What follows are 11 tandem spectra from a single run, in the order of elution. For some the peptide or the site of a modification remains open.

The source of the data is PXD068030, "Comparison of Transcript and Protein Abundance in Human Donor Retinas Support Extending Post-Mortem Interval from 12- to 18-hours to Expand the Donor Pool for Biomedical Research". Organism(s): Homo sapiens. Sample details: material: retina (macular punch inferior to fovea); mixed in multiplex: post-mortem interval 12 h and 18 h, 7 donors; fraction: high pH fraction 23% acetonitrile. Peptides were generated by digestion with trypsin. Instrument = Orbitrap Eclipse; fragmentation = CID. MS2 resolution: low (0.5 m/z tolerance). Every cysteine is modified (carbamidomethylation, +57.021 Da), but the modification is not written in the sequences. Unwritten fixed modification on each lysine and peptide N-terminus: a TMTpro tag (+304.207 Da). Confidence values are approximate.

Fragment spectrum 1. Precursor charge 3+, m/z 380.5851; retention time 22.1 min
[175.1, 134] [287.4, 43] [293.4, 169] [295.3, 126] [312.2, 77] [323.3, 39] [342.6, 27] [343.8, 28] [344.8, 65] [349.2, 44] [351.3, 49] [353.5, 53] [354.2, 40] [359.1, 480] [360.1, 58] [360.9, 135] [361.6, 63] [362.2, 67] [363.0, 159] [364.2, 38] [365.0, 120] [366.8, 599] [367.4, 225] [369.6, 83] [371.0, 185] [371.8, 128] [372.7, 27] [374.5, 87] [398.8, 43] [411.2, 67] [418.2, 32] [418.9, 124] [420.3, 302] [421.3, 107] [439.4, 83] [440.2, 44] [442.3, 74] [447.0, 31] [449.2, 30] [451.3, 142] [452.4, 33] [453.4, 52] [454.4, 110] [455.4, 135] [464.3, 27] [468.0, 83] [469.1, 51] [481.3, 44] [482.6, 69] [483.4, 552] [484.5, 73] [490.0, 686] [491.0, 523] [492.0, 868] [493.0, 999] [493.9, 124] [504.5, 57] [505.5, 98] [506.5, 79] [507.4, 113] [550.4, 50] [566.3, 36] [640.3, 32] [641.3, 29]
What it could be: unknown
Precursor neutral mass: 1138.733 Da

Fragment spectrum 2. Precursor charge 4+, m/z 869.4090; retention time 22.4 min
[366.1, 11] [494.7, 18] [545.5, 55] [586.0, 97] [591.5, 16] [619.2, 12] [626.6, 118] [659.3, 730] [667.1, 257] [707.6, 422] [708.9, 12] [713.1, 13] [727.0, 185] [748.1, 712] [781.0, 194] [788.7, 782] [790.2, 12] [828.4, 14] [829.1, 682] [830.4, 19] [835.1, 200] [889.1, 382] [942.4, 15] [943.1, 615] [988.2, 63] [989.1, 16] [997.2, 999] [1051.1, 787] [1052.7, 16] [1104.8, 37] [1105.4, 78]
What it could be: unidentified
Precursor neutral mass: 3473.607 Da

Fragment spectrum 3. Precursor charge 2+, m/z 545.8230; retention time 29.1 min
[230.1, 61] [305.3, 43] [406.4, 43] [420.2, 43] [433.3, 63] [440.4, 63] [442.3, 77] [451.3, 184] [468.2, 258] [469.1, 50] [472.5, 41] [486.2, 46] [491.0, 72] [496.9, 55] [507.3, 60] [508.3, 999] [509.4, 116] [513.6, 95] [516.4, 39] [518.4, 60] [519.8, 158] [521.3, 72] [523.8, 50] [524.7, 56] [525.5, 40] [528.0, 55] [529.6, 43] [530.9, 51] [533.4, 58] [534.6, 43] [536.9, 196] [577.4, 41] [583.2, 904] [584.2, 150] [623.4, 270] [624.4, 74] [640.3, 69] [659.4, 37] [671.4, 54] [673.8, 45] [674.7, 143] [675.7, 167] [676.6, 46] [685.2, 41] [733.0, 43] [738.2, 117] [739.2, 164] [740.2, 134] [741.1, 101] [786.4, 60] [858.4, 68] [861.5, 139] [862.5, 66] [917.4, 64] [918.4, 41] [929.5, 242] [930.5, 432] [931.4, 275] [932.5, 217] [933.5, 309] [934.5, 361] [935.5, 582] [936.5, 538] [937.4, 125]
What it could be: not identified
Precursor neutral mass: 1089.631 Da

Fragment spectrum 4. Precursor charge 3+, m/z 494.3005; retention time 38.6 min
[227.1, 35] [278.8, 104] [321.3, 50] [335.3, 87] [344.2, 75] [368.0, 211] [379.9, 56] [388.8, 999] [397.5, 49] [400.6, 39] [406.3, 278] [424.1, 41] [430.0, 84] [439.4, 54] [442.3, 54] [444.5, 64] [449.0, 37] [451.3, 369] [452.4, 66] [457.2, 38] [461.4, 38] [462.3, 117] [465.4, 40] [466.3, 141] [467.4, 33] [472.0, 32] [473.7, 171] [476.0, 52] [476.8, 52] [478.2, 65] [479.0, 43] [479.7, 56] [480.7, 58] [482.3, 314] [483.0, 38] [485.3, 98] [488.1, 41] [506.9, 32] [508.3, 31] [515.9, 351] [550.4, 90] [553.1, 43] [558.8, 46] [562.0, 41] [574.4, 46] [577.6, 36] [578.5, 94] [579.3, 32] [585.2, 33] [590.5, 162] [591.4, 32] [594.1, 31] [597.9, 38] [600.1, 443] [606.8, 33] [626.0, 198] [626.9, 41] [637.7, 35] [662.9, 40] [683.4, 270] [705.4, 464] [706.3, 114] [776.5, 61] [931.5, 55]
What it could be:
  PTTTPEVK, 35%
Precursor neutral mass: 1479.880 Da
Ions assigned: y1 at 451.3; y2 at 550.4; y4 at 776.5; y4²⁺ at 388.8; y5²⁺ at 439.4; b4 at 705.4; b6 at 931.5; b6²⁺ at 466.3; b7²⁺ at 515.9; b2-H2O at 485.3; y1+i at 452.4; b4+i at 706.3

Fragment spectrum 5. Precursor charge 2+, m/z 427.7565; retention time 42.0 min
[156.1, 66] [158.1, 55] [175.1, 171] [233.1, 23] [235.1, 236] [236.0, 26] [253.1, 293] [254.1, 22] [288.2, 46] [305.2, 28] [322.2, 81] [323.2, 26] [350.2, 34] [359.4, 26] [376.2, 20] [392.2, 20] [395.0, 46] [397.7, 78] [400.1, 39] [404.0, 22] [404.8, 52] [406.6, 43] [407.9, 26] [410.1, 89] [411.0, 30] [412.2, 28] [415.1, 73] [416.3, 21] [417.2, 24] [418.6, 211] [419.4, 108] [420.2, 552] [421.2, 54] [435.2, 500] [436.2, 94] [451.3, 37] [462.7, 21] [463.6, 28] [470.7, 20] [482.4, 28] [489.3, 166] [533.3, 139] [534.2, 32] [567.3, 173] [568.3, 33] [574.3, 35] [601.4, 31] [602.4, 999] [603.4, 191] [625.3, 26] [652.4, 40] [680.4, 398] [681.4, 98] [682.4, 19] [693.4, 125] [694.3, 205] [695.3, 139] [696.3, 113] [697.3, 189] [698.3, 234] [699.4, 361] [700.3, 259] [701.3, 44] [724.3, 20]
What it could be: unidentified
Precursor neutral mass: 853.498 Da

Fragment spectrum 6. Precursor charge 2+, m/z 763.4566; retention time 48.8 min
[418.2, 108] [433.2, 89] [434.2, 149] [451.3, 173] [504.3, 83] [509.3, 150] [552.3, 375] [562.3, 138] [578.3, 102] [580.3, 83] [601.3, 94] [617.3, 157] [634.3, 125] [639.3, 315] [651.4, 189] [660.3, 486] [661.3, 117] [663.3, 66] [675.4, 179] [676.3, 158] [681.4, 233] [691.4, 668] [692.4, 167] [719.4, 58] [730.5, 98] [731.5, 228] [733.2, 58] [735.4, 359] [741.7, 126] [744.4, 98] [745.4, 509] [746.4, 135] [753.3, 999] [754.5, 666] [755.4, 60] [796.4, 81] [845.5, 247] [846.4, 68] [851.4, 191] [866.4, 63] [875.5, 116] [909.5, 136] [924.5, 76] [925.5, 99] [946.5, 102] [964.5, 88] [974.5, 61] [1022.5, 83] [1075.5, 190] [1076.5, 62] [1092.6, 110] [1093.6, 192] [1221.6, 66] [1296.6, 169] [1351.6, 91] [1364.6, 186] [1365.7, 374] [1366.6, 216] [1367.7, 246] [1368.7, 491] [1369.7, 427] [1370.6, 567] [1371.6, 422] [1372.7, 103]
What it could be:
  EQISLAEK, 75%
Precursor neutral mass: 1524.899 Da
Ions assigned: y1 at 451.3; y2 at 580.3; y3 at 651.4; y5 at 851.4; y6 at 964.5; y7 at 1092.6; b1 at 434.2; b2 at 562.3; b3 at 675.4; b5 at 875.5; b6 at 946.5; b7 at 1075.5; y1-H2O at 433.2; y3-NH3 at 634.3; b4-H2O at 744.4; b4-NH3 at 745.4; b4-NH3+i at 746.4; b7+i at 1076.5

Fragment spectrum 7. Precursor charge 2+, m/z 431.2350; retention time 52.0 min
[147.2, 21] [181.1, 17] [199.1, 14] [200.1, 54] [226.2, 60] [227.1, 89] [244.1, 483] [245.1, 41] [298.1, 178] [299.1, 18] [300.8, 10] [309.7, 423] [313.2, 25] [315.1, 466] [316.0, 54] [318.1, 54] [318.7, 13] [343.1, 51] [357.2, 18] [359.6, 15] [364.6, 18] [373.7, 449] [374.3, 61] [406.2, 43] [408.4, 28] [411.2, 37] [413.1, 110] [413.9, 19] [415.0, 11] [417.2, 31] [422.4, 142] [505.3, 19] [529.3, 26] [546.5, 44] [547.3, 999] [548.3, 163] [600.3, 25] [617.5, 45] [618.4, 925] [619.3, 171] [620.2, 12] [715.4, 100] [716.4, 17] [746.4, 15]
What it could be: none found
Precursor neutral mass: 860.455 Da

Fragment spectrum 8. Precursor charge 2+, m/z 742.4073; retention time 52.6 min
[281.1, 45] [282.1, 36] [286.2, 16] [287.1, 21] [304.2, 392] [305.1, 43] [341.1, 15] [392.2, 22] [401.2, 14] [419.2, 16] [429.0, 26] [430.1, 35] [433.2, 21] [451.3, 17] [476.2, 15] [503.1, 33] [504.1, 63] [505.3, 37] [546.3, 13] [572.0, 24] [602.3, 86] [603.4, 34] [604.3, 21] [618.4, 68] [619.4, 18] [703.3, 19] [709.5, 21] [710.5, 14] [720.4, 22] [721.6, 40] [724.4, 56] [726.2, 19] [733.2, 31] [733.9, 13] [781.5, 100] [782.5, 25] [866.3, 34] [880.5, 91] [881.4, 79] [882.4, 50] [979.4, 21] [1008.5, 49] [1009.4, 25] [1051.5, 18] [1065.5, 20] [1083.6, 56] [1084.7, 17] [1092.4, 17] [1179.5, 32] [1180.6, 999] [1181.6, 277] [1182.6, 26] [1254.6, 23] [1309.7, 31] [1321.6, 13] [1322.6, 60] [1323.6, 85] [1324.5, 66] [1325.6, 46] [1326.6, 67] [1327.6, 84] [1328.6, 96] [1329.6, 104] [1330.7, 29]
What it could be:
  LSLYVADENR, 70%
Precursor neutral mass: 1482.800 Da
Ions assigned: y7 at 866.3; y8 at 979.4; b3 at 618.4; b4 at 781.5; b5 at 880.5; b9 at 1309.7; b3+i at 619.4; b4+i at 782.5

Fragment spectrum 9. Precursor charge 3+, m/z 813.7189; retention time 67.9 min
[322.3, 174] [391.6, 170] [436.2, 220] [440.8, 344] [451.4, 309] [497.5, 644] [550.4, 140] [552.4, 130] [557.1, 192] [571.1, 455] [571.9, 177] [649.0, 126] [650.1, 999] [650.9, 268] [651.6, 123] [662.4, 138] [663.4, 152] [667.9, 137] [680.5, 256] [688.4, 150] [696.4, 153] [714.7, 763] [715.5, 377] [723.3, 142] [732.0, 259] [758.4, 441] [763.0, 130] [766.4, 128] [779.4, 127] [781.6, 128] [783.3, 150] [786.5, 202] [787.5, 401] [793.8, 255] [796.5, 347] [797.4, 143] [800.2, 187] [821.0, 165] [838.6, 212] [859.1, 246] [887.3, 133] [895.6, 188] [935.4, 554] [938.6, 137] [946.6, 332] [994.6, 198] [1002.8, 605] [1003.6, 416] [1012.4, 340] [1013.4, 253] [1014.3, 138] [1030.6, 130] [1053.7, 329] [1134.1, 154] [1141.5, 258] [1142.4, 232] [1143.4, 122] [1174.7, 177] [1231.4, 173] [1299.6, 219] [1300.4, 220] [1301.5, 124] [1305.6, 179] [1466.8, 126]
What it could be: no reliable match
Precursor neutral mass: 2438.135 Da

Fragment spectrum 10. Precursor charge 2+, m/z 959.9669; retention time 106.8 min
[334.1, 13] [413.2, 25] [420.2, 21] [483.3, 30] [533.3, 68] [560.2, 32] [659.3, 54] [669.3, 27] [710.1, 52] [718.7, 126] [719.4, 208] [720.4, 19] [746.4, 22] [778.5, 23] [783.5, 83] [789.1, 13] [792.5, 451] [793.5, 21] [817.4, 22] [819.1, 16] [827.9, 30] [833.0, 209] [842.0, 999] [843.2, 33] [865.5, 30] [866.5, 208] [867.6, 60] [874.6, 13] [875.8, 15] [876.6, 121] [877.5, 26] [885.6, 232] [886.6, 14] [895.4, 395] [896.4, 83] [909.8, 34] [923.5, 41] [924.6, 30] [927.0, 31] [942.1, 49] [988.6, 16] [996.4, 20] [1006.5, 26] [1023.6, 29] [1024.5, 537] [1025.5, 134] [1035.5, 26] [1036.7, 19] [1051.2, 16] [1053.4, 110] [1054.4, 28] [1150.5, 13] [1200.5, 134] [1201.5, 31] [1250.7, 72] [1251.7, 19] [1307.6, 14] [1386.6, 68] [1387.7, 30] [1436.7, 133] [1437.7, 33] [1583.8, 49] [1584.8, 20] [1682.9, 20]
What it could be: unknown
Precursor neutral mass: 1917.919 Da

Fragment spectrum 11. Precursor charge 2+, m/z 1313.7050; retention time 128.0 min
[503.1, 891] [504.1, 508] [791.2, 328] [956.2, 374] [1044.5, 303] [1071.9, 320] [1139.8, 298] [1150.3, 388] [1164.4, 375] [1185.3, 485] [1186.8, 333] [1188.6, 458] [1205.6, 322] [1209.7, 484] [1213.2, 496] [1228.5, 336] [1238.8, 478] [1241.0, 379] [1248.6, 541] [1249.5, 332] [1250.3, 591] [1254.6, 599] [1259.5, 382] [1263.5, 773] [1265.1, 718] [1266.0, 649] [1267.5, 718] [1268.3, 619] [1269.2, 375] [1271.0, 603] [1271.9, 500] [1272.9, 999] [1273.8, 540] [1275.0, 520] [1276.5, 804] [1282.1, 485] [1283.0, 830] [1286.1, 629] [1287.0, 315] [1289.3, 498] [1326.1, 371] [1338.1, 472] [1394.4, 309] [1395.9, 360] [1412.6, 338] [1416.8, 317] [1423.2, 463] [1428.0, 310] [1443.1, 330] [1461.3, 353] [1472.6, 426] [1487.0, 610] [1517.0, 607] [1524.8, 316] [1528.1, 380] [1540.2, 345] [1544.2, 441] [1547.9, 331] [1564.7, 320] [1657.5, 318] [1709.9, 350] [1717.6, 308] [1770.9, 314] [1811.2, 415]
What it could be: unidentified
Precursor neutral mass: 2625.395 Da